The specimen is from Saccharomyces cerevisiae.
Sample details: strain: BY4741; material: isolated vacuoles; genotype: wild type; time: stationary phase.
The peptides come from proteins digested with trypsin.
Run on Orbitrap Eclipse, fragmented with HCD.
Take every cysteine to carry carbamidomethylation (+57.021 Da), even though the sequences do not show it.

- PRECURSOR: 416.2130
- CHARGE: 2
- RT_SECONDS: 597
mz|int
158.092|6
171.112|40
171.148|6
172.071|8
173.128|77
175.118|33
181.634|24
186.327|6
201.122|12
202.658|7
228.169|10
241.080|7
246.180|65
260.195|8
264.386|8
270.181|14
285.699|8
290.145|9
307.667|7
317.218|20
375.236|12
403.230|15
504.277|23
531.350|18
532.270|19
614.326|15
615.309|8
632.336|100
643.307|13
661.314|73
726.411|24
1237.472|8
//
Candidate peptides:
1. AVEEIDR (almost certain)
Mods: none; Formula: C34H58N10O14; Mass error: -2.3 ppm; Backbone bonds with an ion: 5 of 6; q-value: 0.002; Species: Saccharomyces cerevisiae; Order not fixed by the main ion series: A1-V2
Assignments: y1-NH3 158.092, b2 171.112, y1 175.118, y2 290.145, y3 403.230, y4 532.270, y5-H2O 643.307, y5 661.314